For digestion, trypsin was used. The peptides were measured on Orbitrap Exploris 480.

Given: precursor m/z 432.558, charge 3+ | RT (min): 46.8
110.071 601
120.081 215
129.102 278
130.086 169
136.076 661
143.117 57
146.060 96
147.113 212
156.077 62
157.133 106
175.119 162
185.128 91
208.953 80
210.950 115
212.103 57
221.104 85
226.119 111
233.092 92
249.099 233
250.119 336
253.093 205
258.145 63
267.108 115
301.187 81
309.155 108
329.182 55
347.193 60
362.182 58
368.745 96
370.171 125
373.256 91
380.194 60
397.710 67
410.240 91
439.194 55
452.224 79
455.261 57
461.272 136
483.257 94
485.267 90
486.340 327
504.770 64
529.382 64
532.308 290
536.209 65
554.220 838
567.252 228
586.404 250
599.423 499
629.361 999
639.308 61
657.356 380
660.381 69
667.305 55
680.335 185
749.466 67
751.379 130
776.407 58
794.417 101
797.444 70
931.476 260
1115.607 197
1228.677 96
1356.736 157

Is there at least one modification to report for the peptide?
No, nothing to report.

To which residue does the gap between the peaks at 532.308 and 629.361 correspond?
The gap is 97.053, which matches proline (P), residue mass 97.053.

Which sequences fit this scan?
HDSVDIPASNIK, probability 0.99

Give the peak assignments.
| m/z | ion |
|---|---|
| 147.11 | y1 |
| 461.27 | y4 |
| 532.31 | y5 |
| 629.36 | y6 |
| 253.09 | b2 |
| 439.19 | b4 |
| 554.22 | b5 |
| 667.31 | b6 |
| 129.10 | y1-H2O |
| 130.09 | y1-NH3 |
| 258.15 | y5-NH3 2+ |
| 536.21 | b5-H2O |
| 639.31 | a6 |
| 370.17 | internal-PASN |
| 483.26 | internal-PASNI |
| 110.07 | imm(H) |

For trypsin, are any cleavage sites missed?
No, none.

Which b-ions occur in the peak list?
b2, b4, b5 and b6.

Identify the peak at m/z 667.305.
m/z: 667.305 | Ion: b6 | Description: the first 6 residues (HDSVDI), charge 1+